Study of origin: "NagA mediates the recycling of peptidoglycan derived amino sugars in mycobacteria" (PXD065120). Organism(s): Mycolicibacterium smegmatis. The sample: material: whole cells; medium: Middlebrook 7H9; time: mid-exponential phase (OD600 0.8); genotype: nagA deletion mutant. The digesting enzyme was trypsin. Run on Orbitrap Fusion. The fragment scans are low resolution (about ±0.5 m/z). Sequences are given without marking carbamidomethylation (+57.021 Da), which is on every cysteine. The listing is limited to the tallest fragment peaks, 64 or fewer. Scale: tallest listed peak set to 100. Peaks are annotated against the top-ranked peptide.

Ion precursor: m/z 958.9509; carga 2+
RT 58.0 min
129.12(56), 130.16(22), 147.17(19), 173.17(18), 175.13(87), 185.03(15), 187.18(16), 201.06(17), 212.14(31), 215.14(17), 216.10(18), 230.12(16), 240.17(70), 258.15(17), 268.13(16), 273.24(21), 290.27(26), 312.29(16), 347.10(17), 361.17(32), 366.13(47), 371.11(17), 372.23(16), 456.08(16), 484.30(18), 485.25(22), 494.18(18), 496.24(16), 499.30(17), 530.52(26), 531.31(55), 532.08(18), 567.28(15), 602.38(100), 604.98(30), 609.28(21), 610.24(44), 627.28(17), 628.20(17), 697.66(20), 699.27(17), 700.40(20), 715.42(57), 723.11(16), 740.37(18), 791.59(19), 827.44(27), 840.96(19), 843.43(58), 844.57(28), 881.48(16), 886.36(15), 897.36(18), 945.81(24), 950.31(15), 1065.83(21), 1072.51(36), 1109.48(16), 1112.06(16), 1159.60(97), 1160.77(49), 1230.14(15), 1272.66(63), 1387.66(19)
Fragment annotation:
602.38: y6
1159.60: y11
175.13: y1
240.17: b2-18
1272.66: y12
843.43: y8
715.42: y7
531.31: y5
1160.77: y11 isotope
1072.51: y10
361.17: y3
844.57: y8 isotope
827.44: b8-18
290.27: y2
1387.66: y13
740.37: b7-18
627.28: b6-18
258.15: b2
230.12: a2
Assignment: EQGNTDLSNDQLAGLADR (prob. 99%)
Modifications: none | Elemental formula: C76H125N25O33 | Cleavages seen: 12 of 17 | Precursor neutral mass: 1915.887 Da | Stretches of unproven order: E1-Q2, G3-T5, N9-D10, G14-L15